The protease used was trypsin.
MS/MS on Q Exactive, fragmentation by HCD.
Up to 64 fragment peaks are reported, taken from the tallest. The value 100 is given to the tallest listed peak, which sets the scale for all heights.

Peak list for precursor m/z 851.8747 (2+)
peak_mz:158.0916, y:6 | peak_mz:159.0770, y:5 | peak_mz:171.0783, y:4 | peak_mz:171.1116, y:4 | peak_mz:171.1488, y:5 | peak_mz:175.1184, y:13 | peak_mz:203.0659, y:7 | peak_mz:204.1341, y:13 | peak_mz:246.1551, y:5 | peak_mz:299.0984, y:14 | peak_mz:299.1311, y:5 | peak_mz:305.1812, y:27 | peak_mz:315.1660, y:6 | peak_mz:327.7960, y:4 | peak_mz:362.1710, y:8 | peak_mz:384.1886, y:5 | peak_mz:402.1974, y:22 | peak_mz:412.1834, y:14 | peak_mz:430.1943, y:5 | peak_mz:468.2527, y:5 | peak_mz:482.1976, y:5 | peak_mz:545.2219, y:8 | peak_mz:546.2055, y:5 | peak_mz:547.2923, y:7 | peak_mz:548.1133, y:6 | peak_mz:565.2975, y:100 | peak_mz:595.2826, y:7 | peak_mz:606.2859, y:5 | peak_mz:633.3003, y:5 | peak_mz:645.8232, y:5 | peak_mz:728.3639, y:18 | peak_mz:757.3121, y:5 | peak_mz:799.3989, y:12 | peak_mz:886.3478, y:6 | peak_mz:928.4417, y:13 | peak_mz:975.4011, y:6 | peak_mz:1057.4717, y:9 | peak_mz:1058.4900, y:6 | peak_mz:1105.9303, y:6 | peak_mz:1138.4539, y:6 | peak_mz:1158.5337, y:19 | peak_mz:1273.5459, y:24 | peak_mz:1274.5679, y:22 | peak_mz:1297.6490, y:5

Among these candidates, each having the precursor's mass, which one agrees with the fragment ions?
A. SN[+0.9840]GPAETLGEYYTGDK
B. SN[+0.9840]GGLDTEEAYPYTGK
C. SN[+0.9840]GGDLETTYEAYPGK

B, SN[+0.9840]GGLDTEEAYPYTGK.

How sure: 98%
Assigned peaks: [(159.08, "internal-TG"), (171.11, "internal-GL"), (203.07, "b2"), (204.13, "y2"), (299.10, "b4-H2O"), (305.18, "y3"), (362.17, "internal-PYT"), (402.20, "a5"), (412.18, "b5-H2O"), (430.19, "b5"), (468.25, "y4"), (545.22, "b6"), (547.29, "y5-H2O"), (565.30, "y5"), (728.36, "y6"), (757.31, "b8-H2O"), (799.40, "y7"), (886.35, "b9-H2O"), (928.44, "y8"), (975.40, "b10"), (1057.47, "y9"), (1138.45, "b11"), (1158.53, "y10"), (1273.55, "y11")]